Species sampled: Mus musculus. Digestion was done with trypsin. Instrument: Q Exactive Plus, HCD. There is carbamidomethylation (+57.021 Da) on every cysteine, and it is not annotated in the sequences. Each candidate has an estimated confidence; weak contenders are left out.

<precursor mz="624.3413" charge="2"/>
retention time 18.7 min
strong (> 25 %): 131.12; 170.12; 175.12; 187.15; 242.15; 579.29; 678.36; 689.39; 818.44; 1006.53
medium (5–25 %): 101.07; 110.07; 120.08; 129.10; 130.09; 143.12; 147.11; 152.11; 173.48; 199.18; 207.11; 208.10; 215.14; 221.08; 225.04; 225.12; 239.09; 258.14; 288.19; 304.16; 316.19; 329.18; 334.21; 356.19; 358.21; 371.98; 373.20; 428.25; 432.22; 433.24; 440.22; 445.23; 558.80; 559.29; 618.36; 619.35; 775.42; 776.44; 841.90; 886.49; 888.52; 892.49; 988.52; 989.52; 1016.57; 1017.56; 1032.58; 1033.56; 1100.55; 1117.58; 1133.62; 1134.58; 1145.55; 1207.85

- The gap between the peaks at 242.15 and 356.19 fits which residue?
  The interval measures 114.04 and matches asparagine (N), residue mass 114.04.

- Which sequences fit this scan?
  LQNK[hydroxyisobutyryl]VFQER, 0.90

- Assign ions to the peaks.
  101.07 → imm(Q)
120.08 → imm(F)
175.12 → y1
225.12 → b2-NH3
242.15 → b2
304.16 → y2
329.18 → internal-NK[hydroxyisobutyryl]
356.19 → b3
428.25 → internal-NK[hydroxyisobutyryl]V
432.22 → y3
558.80 → y8-H2O 2+
559.29 → y8-NH3 2+
579.29 → y4
678.36 → y5
892.49 → y6
988.52 → y7-H2O
989.52 → y7-NH3
1006.53 → y7
1117.58 → y8-NH3

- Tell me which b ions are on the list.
  b2 and b3.

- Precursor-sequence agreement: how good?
  m/z calculated: 624.3408. Resulting error: +0.9 ppm.